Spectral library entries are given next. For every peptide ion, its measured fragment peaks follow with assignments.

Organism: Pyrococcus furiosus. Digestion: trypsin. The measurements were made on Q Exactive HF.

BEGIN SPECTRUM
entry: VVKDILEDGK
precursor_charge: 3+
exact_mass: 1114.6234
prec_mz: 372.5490
- 111.04 (3%)
- 128.11 (8%)
- 129.10 (100%)
- 130.09 (16%)
- 141.10 (3%)
- 147.11 (11%) <y1>
- 171.15 (22%) <a2>
- 175.12 (5%)
- 186.12 (11%) <y2-H2O>
- 199.15 (5%) <b2>
- 201.12 (5%)
- 204.13 (58%) <y2>
- 206.66 (29%)
- 215.14 (3%)
- 226.12 (3%)
- 228.17 (5%)
- 229.12 (4%)
- 238.03 (4%)
- 244.13 (4%)
- 254.87 (11%)
- 285.01 (22%)
- 286.01 (45%)
- 287.01 (23%)
- 290.16 (20%)
- 298.21 (4%)
- 319.16 (23%) <y3>
- 329.22 (8%)
- 343.20 (4%) <int. VKD>
- 355.04 (17%)
- 356.07 (35%)
- 357.10 (18%)
- 428.28 (9%)
- 430.19 (22%) <y4-H2O>
- 441.19 (3%)
- 442.27 (15%) <b4>
- 448.20 (19%) <y4>
- 555.35 (5%) <b5>
- 561.29 (8%) <y5>
- 789.40 (11%) <y7>
- 790.41 (4%)
END SPECTRUM
Confidence: confident, 99%